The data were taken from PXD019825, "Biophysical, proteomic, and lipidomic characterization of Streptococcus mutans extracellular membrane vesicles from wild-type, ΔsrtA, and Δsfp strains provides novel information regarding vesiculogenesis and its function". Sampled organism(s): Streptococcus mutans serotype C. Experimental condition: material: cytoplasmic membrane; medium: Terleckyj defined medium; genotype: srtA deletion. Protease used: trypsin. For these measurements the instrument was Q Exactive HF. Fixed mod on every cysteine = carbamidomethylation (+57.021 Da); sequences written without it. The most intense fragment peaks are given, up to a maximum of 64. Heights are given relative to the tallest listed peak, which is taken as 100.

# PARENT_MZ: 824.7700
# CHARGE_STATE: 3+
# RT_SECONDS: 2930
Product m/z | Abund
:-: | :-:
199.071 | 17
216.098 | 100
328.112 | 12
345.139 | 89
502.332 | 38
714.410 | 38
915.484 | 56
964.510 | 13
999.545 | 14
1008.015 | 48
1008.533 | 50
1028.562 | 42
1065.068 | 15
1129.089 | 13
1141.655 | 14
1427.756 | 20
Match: SQEISSGLDKGQTIISNPDKNLK [0.90]
Mods: none; Chemical formula: C104H178N30O39; Precursor error: +0.6 ppm; Matched intensity: 80%; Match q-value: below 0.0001; Source protein: Efflux RND transporter periplasmic adaptor subunit (IGS65_003825, A0AAX1K4G5); Residues the ladder does not order: S1-Q2, I4-S5, S6-K10, G11-T13, S16-N17, P18-D19, K20-K23
Annotation:
b2 216.098
b3 345.139
y8 915.484
y9 1028.562
y6 714.410
y4 502.332
y13 1427.756
b2-NH3 199.071
y19-NH3^2 999.545
y10 1141.655
y18^2 964.510
y21^2 1129.089
b3-NH3 328.112